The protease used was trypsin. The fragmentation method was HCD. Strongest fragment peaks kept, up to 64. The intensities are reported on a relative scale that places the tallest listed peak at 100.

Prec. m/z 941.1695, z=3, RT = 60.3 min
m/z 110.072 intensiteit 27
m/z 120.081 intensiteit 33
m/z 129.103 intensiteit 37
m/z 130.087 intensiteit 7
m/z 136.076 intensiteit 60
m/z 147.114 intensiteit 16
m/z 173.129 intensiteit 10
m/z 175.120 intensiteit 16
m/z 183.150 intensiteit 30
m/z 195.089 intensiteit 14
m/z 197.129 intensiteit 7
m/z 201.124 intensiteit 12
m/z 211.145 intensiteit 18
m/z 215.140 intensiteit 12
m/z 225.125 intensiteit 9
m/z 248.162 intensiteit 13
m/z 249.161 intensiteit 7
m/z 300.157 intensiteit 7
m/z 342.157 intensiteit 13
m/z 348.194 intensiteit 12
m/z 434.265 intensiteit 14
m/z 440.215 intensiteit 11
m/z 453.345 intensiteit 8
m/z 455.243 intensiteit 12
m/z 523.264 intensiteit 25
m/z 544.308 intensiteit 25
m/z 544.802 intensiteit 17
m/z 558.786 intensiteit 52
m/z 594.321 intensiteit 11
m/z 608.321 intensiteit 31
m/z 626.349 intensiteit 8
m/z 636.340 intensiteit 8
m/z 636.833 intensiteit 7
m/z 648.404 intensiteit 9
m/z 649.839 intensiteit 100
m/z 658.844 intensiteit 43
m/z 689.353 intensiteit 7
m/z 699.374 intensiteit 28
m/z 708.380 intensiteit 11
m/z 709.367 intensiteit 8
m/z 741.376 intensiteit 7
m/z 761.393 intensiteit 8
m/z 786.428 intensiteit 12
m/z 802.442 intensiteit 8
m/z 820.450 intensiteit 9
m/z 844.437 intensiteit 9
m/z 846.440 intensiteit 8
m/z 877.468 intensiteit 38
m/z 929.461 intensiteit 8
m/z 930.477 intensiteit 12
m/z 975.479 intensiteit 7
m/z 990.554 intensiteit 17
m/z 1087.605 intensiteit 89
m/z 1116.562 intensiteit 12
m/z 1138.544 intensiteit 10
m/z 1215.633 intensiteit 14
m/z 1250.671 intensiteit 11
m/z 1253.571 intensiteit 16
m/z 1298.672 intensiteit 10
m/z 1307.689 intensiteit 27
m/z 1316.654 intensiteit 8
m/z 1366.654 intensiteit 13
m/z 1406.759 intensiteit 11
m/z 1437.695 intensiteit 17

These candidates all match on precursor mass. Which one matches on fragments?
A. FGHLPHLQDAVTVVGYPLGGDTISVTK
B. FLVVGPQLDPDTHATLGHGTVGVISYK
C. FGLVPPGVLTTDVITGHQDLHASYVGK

Answer A: FGHLPHLQDAVTVVGYPLGGDTISVTK. Series b and y, matched ions: 24 for A, 1 for B and 2 for C.

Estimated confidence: secure, 99%
Marked peaks:
| m/z | ion |
|---|---|
| 649.84 | b12-H2O^2+ |
| 1087.61 | y11 |
| 136.08 | imm. Y |
| 558.79 | b10^2+ |
| 658.84 | b12^2+ |
| 877.47 | y9 |
| 129.10 | y1-H2O |
| 120.08 | imm. F |
| 608.32 | b11^2+ |
| 183.15 | LP-CO internal |
| 699.37 | b13-H2O^2+ |
| 110.07 | imm. H |
| 1307.69 | y13 |
| 523.26 | b9^2+ |
| 544.31 | y11^2+ |
| 211.15 | LP internal |
| 990.55 | y10 |
| 147.11 | y1 |
| 434.27 | y4 |
| 1215.63 | b11 |
| 195.09 | GH internal |
| 342.16 | b3 |
| 248.16 | y2 |
| 455.24 | b4 |
| 215.14 | TI internal |
| 1116.56 | b10 |
| 786.43 | b15^2+ |
| 201.12 | VT internal |
| 1250.67 | y12 |
| 708.38 | b13^2+ |
| 440.22 | PLGGD internal |
| 1406.76 | y14 |
| 173.13 | VT-CO internal |
| 1298.67 | b12-H2O |
| 648.40 | y6 |
| 820.45 | y8 |
| 802.44 | b7 |
| 130.09 | y1-NH3 |
| 689.35 | b6 |
| 197.13 | TI-H2O internal |